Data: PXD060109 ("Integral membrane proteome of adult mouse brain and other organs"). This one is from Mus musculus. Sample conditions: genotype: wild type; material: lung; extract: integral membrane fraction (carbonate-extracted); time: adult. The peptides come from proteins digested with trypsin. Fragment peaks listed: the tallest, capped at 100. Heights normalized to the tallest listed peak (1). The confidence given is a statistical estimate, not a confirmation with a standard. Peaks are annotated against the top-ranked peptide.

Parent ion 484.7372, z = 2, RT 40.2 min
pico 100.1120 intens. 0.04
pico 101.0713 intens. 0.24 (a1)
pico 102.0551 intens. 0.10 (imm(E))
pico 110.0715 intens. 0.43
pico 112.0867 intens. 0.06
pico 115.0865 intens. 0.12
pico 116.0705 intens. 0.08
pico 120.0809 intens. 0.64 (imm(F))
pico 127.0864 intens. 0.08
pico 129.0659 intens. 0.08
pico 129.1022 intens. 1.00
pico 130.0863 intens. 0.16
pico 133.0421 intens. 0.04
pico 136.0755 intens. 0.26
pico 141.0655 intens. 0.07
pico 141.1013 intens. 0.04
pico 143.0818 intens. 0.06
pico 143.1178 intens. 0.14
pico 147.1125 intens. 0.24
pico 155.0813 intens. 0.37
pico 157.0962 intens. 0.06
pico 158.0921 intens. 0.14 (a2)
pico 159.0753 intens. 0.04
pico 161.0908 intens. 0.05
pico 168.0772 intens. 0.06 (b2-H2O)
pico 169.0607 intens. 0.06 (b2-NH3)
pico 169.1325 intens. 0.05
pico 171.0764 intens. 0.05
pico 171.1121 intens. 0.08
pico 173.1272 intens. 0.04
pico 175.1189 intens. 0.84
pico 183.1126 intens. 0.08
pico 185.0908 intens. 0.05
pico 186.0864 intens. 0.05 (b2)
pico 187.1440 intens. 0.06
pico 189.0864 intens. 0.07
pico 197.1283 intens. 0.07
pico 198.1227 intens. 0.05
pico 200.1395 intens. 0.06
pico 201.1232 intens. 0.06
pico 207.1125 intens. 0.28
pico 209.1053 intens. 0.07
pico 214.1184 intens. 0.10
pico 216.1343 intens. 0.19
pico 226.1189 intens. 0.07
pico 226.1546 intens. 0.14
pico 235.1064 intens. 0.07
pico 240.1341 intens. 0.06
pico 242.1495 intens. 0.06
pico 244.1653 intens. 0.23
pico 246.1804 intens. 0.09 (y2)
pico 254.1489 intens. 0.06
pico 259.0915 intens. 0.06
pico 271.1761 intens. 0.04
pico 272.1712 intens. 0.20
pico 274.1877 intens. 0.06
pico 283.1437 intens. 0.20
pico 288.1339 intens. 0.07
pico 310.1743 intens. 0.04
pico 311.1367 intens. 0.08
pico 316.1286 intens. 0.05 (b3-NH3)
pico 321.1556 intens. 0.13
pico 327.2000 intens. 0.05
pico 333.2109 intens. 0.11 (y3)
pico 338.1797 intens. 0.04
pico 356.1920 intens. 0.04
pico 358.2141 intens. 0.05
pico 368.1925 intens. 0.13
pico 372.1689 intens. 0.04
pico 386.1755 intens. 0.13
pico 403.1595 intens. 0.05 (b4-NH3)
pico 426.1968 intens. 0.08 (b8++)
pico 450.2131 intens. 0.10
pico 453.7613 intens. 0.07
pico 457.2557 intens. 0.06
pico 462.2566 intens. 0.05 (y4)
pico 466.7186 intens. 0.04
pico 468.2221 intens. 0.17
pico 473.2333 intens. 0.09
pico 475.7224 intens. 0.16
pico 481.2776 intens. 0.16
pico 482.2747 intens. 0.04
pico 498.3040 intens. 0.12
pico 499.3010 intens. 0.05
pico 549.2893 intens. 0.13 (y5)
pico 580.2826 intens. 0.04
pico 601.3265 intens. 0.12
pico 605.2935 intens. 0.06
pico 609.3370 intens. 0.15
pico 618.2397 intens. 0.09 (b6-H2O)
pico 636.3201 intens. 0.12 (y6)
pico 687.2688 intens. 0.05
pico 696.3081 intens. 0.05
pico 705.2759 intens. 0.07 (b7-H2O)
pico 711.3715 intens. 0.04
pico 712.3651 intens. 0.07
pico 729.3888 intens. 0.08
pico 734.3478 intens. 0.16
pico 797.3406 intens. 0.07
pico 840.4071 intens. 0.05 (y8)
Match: QGFSSESKV
Match confidence: high, 99%
Error: -1.3 ppm | Matched intensity: 18% | Source protein: Beta-1 adrenergic receptor (Adrb1, P34971) | Residues: 458-466 | Protein's organism: Mus musculus